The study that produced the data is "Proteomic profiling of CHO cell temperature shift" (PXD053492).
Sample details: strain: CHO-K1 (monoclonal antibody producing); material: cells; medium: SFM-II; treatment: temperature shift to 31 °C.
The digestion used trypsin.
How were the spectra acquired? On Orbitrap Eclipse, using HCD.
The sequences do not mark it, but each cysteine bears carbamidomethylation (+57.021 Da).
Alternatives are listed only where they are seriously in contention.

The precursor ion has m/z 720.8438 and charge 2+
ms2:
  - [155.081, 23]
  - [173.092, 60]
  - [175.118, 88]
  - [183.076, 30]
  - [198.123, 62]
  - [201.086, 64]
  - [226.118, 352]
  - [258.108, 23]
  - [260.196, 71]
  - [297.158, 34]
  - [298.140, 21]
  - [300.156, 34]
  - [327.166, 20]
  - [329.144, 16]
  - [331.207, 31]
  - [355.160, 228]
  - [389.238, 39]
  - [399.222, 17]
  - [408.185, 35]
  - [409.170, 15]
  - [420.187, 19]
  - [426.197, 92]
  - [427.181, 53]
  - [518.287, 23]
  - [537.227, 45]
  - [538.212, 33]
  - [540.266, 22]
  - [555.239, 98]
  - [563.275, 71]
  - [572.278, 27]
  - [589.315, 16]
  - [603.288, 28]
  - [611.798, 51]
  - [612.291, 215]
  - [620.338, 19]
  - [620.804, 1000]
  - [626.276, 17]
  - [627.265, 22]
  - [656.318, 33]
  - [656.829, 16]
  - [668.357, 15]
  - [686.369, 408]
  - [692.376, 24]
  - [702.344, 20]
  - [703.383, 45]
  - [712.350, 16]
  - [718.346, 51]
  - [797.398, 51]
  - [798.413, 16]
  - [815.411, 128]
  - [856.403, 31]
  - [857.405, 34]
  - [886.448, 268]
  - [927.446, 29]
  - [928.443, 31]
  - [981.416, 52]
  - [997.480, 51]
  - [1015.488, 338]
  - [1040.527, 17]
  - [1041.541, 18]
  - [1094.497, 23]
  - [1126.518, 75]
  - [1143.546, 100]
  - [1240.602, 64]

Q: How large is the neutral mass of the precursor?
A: 1439.673 Da, from (m/z − 1.00728) × 2.

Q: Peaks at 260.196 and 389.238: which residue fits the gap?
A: The residue mass of glutamate (E) is 129.043, which matches the gap of 129.042.

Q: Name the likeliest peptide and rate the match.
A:
- EAPQEAEPAEELK - secure

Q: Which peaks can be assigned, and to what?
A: 260.20 y2, 389.24 y3, 589.32 y5, 686.37 y6, 815.41 y7, 886.45 y8, 1015.49 y9, 1143.55 y10, 572.28 y10++, 1240.60 y11, 620.80 y11++, 656.32 y12++, 201.09 b2, 298.14 b3, 426.20 b4, 555.24 b5, 626.28 b6, 668.36 y6-H2O, 797.40 y7-H2O, 997.48 y9-H2O, 1126.52 y10-NH3, 563.28 y10-H2O++, 611.80 y11-H2O++, 612.29 y11-NH3++, 183.08 b2-H2O, 408.19 b4-H2O, 409.17 b4-NH3, 537.23 b5-H2O, 538.21 b5-NH3, 173.09 a2, 198.12 int PQ-CO, 226.12 int PQ, 258.11 int QE, 329.14 int QEA, 355.16 int PQE, 427.18 int EAEP, 540.27 int PAEEL

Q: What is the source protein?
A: A kinase anchor protein 12 (Akap12, A0A8C2MXL0), residues 437 to 449; number of other genes with the same peptide: 1.

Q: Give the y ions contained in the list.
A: y2, y3, y5, y6, y7, y8, y9, y10, y11 and y12.

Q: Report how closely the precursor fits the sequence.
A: Taking 720.8463 as the calculated m/z, the error equals -3.4 ppm.

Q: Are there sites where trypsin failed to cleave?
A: The peptide contains none.